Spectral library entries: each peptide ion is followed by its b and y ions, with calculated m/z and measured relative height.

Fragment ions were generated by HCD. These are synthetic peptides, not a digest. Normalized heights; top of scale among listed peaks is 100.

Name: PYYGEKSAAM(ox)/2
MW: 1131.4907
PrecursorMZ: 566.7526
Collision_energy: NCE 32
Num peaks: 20
166.053 44 y(1)+
237.090 19 y(2)+
261.123 80 b(2)+
262.131 9 y(5)++
308.127 4 y(3)+
395.159 9 y(4)+
424.187 9 b(3)+
448.711 2 b(8)++
481.208 3 b(4)+
484.230 2 b(9)++
523.254 21 y(5)+
610.251 6 b(5)+
652.297 8 y(6)+
709.319 58 y(7)+
738.346 3 b(6)+
825.378 5 b(7)+
872.382 100 y(8)+
896.415 3 b(8)+
967.452 8 b(9)+
1035.445 34 y(9)+

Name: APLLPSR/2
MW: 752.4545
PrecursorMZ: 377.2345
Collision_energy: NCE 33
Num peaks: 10
169.097 33 b(2)+
175.119 39 y(1)+
262.151 4 y(2)+
282.181 13 b(3)+
341.716 19 y(6)++
359.204 97 y(3)+
395.265 2 b(4)+
472.288 92 y(4)+
585.372 100 y(5)+
682.425 16 y(6)+

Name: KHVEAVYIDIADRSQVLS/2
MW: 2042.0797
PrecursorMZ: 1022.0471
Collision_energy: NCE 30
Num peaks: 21
110.071 64 immonium H
266.161 71 b(2)+
365.230 62 b(3)+
494.272 26 b(4)+
565.309 51 b(5)+
664.378 65 b(6)+
689.394 41 y(6)+
799.420 24 b(14)++
804.421 15 y(7)+
827.441 46 b(7)+
863.450 36 b(15)++
875.458 42 y(8)+
912.984 61 b(16)++
940.525 30 b(8)+
958.000 100 y(17)++
969.526 96 b(17)++
988.542 74 y(9)+
1103.569 50 y(10)+
1216.653 35 y(11)+
1379.717 71 y(12)+
1549.822 20 y(14)+

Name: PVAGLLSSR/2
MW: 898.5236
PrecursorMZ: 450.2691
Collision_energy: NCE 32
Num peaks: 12
175.119 8 y(1)+
197.128 29 b(2)+
262.151 1 y(2)+
268.166 7 b(3)+
325.187 4 b(4)+
349.183 5 y(3)+
438.271 1 b(5)+
462.267 9 y(4)+
575.351 4 y(5)+
632.373 24 y(6)+
703.410 100 y(7)+
802.478 25 y(8)+

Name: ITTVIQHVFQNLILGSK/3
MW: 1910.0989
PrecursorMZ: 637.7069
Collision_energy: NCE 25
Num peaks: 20
215.139 27 b(2)+
291.166 4 y(3)+
316.187 1 b(3)+
404.250 5 y(4)+
415.255 3 b(4)+
517.334 5 y(5)+
628.362 6 y(11)++
630.419 2 y(6)+
641.351 2 b(11)++
692.391 6 y(12)++
697.893 2 b(12)++
744.461 4 y(7)+
748.933 24 y(13)++
798.467 18 y(14)++
848.991 100 y(15)++
872.520 4 y(8)+
899.515 40 y(16)++
1019.588 7 y(9)+
1118.657 3 y(10)+
1255.716 2 y(11)+

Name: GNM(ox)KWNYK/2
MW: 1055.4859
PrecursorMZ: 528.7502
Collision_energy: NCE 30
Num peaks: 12
147.113 100 y(1)+
172.072 70 b(2)+
310.176 42 y(2)+
319.107 10 b(3)+
424.219 41 y(3)+
443.218 42 y(6)++
447.202 3 b(4)+
610.298 55 y(4)+
633.281 7 b(5)+
738.393 28 y(5)+
747.324 16 b(6)+
885.429 47 y(6)+

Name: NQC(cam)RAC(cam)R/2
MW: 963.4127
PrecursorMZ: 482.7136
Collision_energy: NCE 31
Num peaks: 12
175.119 100 y(1)+
243.109 49 b(2)+
281.648 7 y(4)++
335.150 27 y(2)+
361.663 21 y(5)++
403.139 7 b(3)+
406.187 69 y(3)+
425.692 16 y(6)++
559.241 19 b(4)+
630.278 11 b(5)+
722.318 8 y(5)+
790.308 51 b(6)+

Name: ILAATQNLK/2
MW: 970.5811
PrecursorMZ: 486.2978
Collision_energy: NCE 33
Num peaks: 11
147.113 6 y(1)+
227.175 64 b(2)+
260.197 5 y(2)+
298.213 12 b(3)+
374.240 25 y(3)+
502.298 9 y(4)+
603.346 24 y(5)+
674.383 30 y(6)+
712.399 1 b(7)+
745.420 100 y(7)+
858.504 21 y(8)+

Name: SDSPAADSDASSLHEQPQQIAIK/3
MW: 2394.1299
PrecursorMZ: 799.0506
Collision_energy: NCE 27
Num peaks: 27
147.113 8 y(1)+
203.066 37 b(2)+
260.197 5 y(2)+
290.098 26 b(3)+
331.234 11 y(3)+
387.151 5 b(4)+
444.318 5 y(4)+
458.188 11 b(5)+
529.225 11 b(6)+
572.377 5 y(5)+
596.328 8 y(10)++
644.252 8 b(7)+
652.870 5 y(11)++
696.386 5 y(12)++
739.902 11 y(13)++
775.420 18 y(14)++
797.488 21 y(7)+
832.934 18 y(15)++
876.450 53 y(16)++
925.547 8 y(8)+
933.963 97 y(17)++
969.482 100 y(18)++
1005.000 58 y(19)++
1032.959 5 b(20)++
1053.527 79 y(20)++
1097.043 18 y(21)++
1191.648 11 y(10)+

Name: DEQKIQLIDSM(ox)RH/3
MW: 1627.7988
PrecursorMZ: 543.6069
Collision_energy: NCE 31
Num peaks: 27
156.077 37 y(1)+
245.077 24 b(2)+
273.626 20 y(4)++
331.140 14 y(5)++
371.690 19 b(6)++
373.135 12 b(3)+
387.682 15 y(6)++
428.232 9 b(7)++
444.224 9 y(7)++
459.213 4 y(3)+
501.230 6 b(4)+
508.253 7 y(8)++
546.245 29 y(4)+
564.795 13 y(9)++
614.314 16 b(5)+
628.843 20 y(10)++
661.272 100 y(5)+
692.872 18 y(11)++
737.372 5 b(12)++
742.373 38 b(6)+
774.356 33 y(6)+
855.457 38 b(7)+
887.440 10 y(7)+
968.541 2 b(8)+
1015.499 3 y(8)+
1083.568 2 b(9)+
1128.583 2 y(9)+

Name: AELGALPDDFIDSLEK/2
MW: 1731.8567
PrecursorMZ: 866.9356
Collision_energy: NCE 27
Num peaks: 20
201.087 11 b(2)+
314.171 6 b(3)+
371.193 5 b(4)+
442.230 25 b(5)+
476.271 4 y(4)+
555.314 15 b(6)+
589.782 7 y(10)++
591.298 4 y(5)+
646.324 4 y(11)++
704.383 1 y(6)+
766.896 4 y(14)++
767.393 3 b(8)+
851.451 2 y(7)+
966.478 3 y(8)+
1081.505 2 y(9)+
1178.558 100 y(10)+
1291.642 16 y(11)+
1362.679 4 y(12)+
1419.700 9 y(13)+
1532.784 2 y(14)+

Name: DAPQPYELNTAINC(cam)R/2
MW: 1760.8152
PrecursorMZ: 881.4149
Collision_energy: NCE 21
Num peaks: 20
284.124 1 b(3)+
335.150 2 y(2)+
412.183 9 b(4)+
449.193 6 y(3)+
562.277 3 y(4)+
633.314 3 y(5)+
672.299 1 b(6)+
675.827 17 y(11)++
734.361 3 y(6)+
788.383 100 y(13)++
801.341 4 b(7)+
823.901 2 y(14)++
848.404 6 y(7)+
914.425 2 b(8)+
961.488 7 y(8)+
1090.531 4 y(9)+
1200.553 1 b(11)+
1253.594 2 y(10)+
1313.637 3 b(12)+
1350.647 37 y(11)+